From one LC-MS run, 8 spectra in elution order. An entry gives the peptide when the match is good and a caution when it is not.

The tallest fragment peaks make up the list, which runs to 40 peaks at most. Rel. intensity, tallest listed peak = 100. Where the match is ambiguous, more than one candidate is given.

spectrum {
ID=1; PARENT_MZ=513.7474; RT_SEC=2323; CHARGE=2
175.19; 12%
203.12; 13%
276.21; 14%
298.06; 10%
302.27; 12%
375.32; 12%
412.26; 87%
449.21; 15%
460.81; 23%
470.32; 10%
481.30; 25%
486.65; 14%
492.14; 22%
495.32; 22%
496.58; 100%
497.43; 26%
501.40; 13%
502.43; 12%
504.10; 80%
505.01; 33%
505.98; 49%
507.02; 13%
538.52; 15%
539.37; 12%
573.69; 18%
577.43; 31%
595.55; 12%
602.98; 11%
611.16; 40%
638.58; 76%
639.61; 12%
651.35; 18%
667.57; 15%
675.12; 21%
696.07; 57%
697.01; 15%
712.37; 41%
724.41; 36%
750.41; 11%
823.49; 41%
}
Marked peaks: y2 at 276.21; y3 at 375.32; y5 at 577.43; y6 at 724.41; y7 at 823.49; y7(2+) at 412.26; b2 at 203.12; b3 at 302.27; b4 at 449.21; b6 at 651.35; b7 at 750.41; y1 or a2 at 175.19; p-18(2+) at 504.10
Leading candidate: MAVM[Oxidation]AMVTR via the M+1 peak
P(correct): 90%
Chemical formula: C41H76N12O12S3 | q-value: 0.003 | Organism: Mus musculus

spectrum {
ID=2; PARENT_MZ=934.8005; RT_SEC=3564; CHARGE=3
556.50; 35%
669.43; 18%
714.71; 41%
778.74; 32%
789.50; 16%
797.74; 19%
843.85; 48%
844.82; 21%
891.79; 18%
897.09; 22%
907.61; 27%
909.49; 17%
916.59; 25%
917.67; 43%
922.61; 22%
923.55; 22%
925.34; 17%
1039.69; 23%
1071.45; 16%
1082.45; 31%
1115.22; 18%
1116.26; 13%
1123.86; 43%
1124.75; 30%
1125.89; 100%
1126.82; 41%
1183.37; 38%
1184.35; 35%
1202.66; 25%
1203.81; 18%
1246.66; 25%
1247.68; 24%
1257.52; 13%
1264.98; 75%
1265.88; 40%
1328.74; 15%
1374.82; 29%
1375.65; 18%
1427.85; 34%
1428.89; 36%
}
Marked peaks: y5 at 556.50; y6 at 669.43; y7 at 797.74; y9 at 1039.69; y10 at 1202.66; y12 at 1427.85; y12(2+) at 714.71; y13(2+) at 778.74; y18(2+) at 1082.45; y19(2+) at 1125.89; y20(3+) at 789.50; y21(2+) at 1264.98; y21(3+) at 843.85; b18(2+) at 1123.86; b22(2+) at 1328.74; y8-17 at 909.49; b18-18(2+) at 1115.22; y10 isotope at 1203.81; y12 isotope at 1428.89
Leading candidate: LC[Carbamidomethyl]YN[Deamidated]SN[Deamidated]HENLKPQYLEQLPAQLK
P(correct): 25%
Alternative assignments: LC[Carbamidomethyl]YN[Deamidated]SNHENLKPQ[Deamidated]YLEQLPAQLK, 25%; LC[Carbamidomethyl]YN[Deamidated]SNHEN[Deamidated]LKPQYLEQLPAQLK, 20%; LC[Carbamidomethyl]YNSN[Deamidated]HENLKPQYLEQLPAQLK via the M+1 peak, 5%; another sequence or form, 25%

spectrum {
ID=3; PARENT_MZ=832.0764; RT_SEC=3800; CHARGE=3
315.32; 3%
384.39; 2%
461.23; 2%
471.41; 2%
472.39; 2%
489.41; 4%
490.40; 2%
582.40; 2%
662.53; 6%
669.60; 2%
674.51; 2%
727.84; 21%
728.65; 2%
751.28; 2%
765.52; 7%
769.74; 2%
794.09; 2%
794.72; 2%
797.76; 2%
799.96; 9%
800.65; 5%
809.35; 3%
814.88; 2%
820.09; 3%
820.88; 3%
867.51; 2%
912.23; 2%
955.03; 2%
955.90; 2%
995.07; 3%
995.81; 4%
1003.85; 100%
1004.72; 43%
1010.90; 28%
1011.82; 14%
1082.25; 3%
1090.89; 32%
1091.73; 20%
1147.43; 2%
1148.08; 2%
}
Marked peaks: y17(2+) at 955.03; y18(2+) at 1003.85; y19(2+) at 1090.89; y19(3+) at 727.84; b3 at 315.32; b4 at 489.41; a4 at 461.23; b4 isotope at 490.40
Leading candidate: NSLC[Propionamide]PSGGNILTPLLQQDC[Carbamidomethyl]HQK
P(correct): 40%
Alternative assignments: another sequence or form, 60%

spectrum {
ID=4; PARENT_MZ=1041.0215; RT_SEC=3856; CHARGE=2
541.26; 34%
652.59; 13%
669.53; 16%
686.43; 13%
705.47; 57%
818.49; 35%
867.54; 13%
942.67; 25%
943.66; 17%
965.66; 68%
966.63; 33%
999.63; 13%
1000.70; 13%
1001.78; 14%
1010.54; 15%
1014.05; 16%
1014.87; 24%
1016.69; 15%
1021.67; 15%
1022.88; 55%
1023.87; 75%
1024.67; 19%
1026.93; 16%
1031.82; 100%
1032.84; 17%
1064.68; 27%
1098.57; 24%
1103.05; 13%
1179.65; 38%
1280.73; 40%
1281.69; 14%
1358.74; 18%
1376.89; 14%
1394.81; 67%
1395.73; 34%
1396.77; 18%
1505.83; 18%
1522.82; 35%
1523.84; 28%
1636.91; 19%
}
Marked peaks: y6 at 705.47; y7 at 818.49; y8 at 965.66; y9 at 1064.68; y10 at 1179.65; y11 at 1280.73; y12 at 1394.81; y13 at 1522.82; b6 at 686.43; b14 at 1636.91; y13-17 at 1505.83; b5-17 at 541.26; b6-17 at 669.53; b10-17 at 1098.57; b12-17 at 1358.74; p-18(2+) at 1031.82; y8 isotope at 966.63; y11 isotope at 1281.69; y12 isotope at 1395.73; y13 isotope at 1523.84
Leading candidate: QMANLQNTDVFIC[Carbamidomethyl]TSPIK via the M+1 peak
P(correct): 95%
Chemical formula: C89H146N24O29S2 | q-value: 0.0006 | Organism: Mus musculus

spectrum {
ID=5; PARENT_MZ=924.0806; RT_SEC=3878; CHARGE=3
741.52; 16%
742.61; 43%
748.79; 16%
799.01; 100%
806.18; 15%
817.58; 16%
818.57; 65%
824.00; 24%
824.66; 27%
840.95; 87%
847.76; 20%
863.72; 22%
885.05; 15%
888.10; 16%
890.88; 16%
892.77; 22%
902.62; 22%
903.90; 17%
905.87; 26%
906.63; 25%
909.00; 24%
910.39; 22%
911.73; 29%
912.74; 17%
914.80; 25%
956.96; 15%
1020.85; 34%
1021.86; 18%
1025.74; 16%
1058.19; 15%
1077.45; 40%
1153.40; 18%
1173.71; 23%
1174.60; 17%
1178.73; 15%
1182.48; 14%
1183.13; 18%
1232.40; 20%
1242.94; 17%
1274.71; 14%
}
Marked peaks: y7 at 910.39; y9 at 1153.40; y14(2+) at 799.01; y16(2+) at 890.88; y19(2+) at 1058.19; y21(2+) at 1178.73; y22(2+) at 1242.94; b21(2+) at 1183.13
Leading candidate: VWQ[Deamidated]IQSC[Carbamidomethyl]SALTGEGVQDGM[Oxidation]NWVC[Carbamidomethyl]K
P(correct): 25%
Alternative assignments: VWQIQ[Deamidated]SC[Carbamidomethyl]SALTGEGVQDGM[Oxidation]NWVC[Carbamidomethyl]K, 25%; VWQIQSC[Carbamidomethyl]SALTGEGVQDGM[Oxidation]NWVC[Carbamidomethyl]K via the M+1 peak, 20%; VWQIQSC[Carbamidomethyl]SALTGEGVQ[Deamidated]DGM[Oxidation]NWVC[Carbamidomethyl]K, 5%; another sequence or form, 25%

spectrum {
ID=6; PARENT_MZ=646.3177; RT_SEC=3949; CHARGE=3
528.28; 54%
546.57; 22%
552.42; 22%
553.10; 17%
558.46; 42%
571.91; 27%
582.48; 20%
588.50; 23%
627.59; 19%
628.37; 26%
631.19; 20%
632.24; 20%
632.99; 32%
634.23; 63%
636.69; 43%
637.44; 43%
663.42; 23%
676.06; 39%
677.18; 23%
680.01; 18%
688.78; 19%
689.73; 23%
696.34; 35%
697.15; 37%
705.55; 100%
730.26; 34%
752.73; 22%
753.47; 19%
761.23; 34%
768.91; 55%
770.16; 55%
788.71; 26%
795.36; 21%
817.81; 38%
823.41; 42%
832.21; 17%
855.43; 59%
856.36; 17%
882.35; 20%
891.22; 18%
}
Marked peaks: y10(2+) at 571.91; y11(2+) at 628.37; y13(2+) at 705.55; y14(2+) at 770.16; b8 at 795.36; b5 or y9(2+) at 528.28
Leading candidate: GVEIEGPLSAQTNWDIAH
P(correct): 65%
Alternative assignments: another sequence or form, 35%

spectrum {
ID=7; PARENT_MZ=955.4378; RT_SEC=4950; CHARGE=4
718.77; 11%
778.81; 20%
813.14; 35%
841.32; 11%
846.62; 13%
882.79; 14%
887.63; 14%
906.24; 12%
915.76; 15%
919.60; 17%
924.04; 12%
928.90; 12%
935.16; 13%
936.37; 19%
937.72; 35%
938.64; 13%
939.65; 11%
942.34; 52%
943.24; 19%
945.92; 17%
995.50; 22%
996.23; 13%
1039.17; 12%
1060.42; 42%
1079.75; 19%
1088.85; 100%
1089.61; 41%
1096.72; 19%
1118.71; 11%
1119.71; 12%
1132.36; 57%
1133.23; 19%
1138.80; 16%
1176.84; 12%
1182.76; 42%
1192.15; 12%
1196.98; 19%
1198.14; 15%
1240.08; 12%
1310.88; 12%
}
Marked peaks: y15(2+) at 887.63; y18(2+) at 1060.42; y19(2+) at 1088.85; y20(2+) at 1132.36; y24(3+) at 924.04; b9 at 936.37; y17(2+) or y26(3+) at 995.50; y21(2+) or y31(3+) at 1182.76
Leading candidate: SGQN[Deamidated]NSVFTLYELTSGEDTEDEEFHGLDEATLLR via the M+1 peak
P(correct): 65%
Alternative assignments: SGQ[Deamidated]NNSVFTLYELTSGEDTEDEEFHGLDEATLLR via the M+1 peak, 15%; another sequence or form, 20%

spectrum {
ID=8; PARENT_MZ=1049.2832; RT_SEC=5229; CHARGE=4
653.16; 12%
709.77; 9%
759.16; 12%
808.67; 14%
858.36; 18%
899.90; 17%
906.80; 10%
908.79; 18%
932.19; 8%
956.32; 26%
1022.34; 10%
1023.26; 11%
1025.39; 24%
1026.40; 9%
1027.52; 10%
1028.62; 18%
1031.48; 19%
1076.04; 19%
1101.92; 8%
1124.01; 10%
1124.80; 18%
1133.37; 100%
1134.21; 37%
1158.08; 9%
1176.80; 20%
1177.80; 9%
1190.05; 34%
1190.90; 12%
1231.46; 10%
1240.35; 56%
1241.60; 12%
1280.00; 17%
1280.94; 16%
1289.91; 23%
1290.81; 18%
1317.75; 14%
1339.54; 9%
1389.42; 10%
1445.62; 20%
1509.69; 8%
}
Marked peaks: y10 at 1176.80; y18(2+) at 1076.04; y19(2+) at 1133.37; y20(2+) at 1190.05; y23(2+) at 1339.54; b13(2+) at 759.16; b14(2+) at 808.67; b16(2+) at 908.79; b24(2+) at 1389.42; b25(2+) at 1445.62; b26(2+) at 1509.69; y19-18(2+) at 1124.80; y26(3+) or b18(2+) at 1022.34; y33(3+) or b33(3+) at 1280.00; b34(3+) or y34(3+) at 1317.75; y10 isotope at 1177.80
Leading candidate: MLLADQGQSWKEEVVTIDTWM[Oxidation]Q[Deamidated]GLLKPTC[Carbamidomethyl]LYGQLPK
P(correct): 35%
Alternative assignments: MLLADQGQSWKEEVVTIDTWM[Oxidation]QGLLKPTC[Carbamidomethyl]LYGQLPK via the M+1 peak, 20%; MLLADQGQSWKEEVVTIDTWM[Oxidation]QGLLKPTC[Carbamidomethyl]LYGQ[Deamidated]LPK, 15%; MLLADQ[Deamidated]GQSWKEEVVTIDTWM[Oxidation]QGLLKPTC[Carbamidomethyl]LYGQLPK, 5%; another sequence or form, 25%

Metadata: The biological source of the sample is Mus musculus. Sample conditions: run type: fraction series; material: brain; extract: whole proteome, in-gel tryptic digest; fraction: 11. The digesting enzyme was trypsin. These are CID spectra acquired on LTQ Orbitrap. Fragment m/z values are accurate only to about 0.5.